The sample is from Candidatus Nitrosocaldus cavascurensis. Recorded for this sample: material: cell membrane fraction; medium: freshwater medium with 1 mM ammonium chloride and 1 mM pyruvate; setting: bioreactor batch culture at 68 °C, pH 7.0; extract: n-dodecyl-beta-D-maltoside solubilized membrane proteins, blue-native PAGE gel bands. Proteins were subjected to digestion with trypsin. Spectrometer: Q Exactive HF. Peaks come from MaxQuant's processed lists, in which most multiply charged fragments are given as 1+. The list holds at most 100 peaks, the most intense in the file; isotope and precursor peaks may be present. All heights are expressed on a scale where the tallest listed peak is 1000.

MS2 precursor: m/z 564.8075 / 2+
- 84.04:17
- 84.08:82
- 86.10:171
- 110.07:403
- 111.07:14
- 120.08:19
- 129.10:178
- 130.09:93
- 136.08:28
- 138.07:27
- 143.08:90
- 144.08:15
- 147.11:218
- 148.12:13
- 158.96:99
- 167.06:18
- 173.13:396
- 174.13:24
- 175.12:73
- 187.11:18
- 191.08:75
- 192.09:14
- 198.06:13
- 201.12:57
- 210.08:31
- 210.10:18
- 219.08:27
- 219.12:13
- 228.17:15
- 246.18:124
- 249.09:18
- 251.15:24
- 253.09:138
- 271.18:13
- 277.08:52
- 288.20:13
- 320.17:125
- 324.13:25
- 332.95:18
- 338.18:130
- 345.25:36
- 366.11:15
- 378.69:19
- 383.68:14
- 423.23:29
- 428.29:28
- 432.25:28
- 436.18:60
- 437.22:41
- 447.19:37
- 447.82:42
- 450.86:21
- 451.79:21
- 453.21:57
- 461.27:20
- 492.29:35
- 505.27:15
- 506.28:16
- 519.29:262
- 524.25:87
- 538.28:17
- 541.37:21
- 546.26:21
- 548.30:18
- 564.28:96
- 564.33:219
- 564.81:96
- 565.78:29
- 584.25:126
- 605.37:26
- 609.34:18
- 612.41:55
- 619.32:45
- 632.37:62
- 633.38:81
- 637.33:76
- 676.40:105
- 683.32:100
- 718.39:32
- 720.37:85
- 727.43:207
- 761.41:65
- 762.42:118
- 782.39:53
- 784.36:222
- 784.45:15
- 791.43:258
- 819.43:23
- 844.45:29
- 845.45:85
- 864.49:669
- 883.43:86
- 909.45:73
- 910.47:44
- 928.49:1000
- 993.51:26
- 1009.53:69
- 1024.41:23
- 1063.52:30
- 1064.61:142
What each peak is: 147.11 is y1 +K, 246.18 is y2 +V, 345.25 is y3 +V, 492.29 is y4 +M[+15.9949], 605.37 is y5 +I, 676.40 is y6 +A, 791.43 is y7 +D, 928.49 is y8 +H, 201.12 is b2 +SI, 338.18 is b3 +H, 453.21 is b4 +D, 524.25 is b5 +A, 637.33 is b6 +I, 784.36 is b7 +M[+15.9949], 883.43 is b8 +V, 129.10 is y1-H2O, 130.09 is y1-NH3, 228.17 is y2-H2O, 428.29 is y4-CH4SO, 541.37 is y5-CH4SO, 612.41 is y6-CH4SO, 727.43 is y7-CH4SO, 864.49 is y8-CH4SO, 910.47 is y8-H2O, 320.17 is b3-H2O, 619.32 is b6-H2O, 720.37 is b7-CH4SO, 383.68 is b7-H2O++, 819.43 is b8-CH4SO, 173.13 is a2, 609.34 is a6, 564.81 is prec++, 251.15 is internal-IH, 253.09 is internal-HD, 324.13 is internal-HDA, 437.22 is internal-IHDA, 447.19 is internal-DAIM[+15.9949], 84.08 is immonium K-NH3, 86.10 is immonium L/I, 110.07 is immonium H, 111.07 is immonium H M+1, 148.12 is y1 M+1, 174.13 is a2 M+1
Proposed peptides:
1) SIHDAIM[+15.9949]VVK - 99%
Modifications: oxidation on M7
Chemical formula: C49H85N13O15S
Precursor mass error: -0.4 ppm
Share of listed intensity explained: 67%
Bond coverage: 8 of 9
Protein match: Thermosome subunit (ths, A0A2K5ANY4)
Taxon: Candidatus Nitrosocaldus
Observed mass: 1127.600 Da
Residues the ladder does not order: S1-I2